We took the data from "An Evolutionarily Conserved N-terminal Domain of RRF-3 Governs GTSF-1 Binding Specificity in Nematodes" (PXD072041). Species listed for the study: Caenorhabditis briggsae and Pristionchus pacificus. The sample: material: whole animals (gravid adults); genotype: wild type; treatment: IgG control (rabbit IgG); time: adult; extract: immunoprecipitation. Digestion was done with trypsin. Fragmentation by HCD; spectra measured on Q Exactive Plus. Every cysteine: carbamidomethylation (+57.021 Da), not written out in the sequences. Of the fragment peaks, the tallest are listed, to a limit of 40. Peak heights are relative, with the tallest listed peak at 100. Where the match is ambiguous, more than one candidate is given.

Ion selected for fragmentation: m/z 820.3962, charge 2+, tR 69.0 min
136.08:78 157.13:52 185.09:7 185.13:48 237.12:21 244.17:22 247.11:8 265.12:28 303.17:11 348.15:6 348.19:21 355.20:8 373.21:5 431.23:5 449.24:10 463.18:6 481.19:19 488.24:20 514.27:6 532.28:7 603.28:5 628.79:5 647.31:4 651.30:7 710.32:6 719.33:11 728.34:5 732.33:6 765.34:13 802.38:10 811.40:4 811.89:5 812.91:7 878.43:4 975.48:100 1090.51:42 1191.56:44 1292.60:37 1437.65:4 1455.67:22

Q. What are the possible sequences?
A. AIYTTDPINYDEPK
ID confidence: near certain

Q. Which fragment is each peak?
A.
244.17	y2
373.21	y3
488.24	y4
651.30	y5
765.34	y6
878.43	y7
975.48	y8
1090.51	y9
1191.56	y10
1292.60	y11
1455.67	y12
728.34	y12^2+
185.13	b2
348.19	b3
449.24	b4
355.20	y3-18
1437.65	y12-18
719.33	y12-18^2+
431.23	b4-18
532.28	b5-18
647.31	b6-18
157.13	a2
811.40	precursor-18^2+
811.89	precursor-17^2+
237.12	int(YT-28)
247.11	int(YT-18)
265.12	int(YT)
481.19	int(YTTD)
603.28	int(PINYD)
136.08	immonium Y

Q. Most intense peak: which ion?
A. You are looking at y8 at m/z 975.48, which corresponds to the last 8 residues (PINYDEPK), charge 1+.

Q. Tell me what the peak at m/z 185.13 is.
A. The ion observed at m/z 185.13 is b2. It represents the first 2 residues (AI), charge 1+.